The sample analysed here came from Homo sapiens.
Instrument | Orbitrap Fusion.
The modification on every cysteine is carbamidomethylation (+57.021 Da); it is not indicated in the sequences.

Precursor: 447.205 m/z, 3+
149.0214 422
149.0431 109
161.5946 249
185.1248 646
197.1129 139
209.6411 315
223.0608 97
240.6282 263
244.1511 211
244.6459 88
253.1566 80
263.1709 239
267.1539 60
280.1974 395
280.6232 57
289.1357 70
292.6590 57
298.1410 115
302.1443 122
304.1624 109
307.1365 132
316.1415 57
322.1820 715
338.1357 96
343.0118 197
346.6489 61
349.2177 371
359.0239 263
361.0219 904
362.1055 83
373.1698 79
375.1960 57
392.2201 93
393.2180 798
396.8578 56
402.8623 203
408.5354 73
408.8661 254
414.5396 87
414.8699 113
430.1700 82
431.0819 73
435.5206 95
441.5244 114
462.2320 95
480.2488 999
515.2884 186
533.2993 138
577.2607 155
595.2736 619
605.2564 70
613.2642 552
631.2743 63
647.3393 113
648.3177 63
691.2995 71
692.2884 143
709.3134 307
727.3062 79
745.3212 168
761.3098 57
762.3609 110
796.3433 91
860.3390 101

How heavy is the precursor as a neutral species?
1338.593 Da, from (m/z − 1.00728) × 3.

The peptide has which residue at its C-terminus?
Arginine, i.e. R.

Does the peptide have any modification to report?
Yes, it is modified: a heavy SILAC label on R2, phosphorylation on S3 and a heavy SILAC label on R11.

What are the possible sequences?
LR(+10)S(ph)PSNDSAHR(+10) (prob. 99%)

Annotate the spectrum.
y1 +R(+10)	185.1248
y2 +H	322.1820
y2^2	161.5946
y3 +A	393.2180
y3^2	197.1129
y4 +S	480.2488
y4^2	240.6282
y5 +D	595.2736
y5^2	298.1410
y6 +N	709.3134
y7 +S	796.3433
b2 +LR(+10)	280.1974
b5 +S(ph)PS	631.2743
b5^2	316.1415
b6 +N	745.3212
b7 +D	860.3390
y4-18	462.2320
y5-18	577.2607
y5-18^2	289.1357
y6-18	691.2995
y6-17	692.2884
y6-17^2	346.6489
b2-17	263.1709
b3-98	349.2177
b3-17	430.1700
b5-98	533.2993
b5-18	613.2642
b5-98^2	267.1539
b5-18^2	307.1365
b6-98	647.3393
b6-18	727.3062
b7-98	762.3609
prec-98^3	414.5396
prec-17^3	441.5244
prec-98^3+i	414.8699

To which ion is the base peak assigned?
For m/z 480.2488, the assignment is y4: the last 4 residues (SAHR), charge 1+.

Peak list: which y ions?
y1, y2, y3, y4, y5, y6 and y7.

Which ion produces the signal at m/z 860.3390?
mz=860.3390; ion=b7; description=the first 7 residues (LRSPSND), charge 1+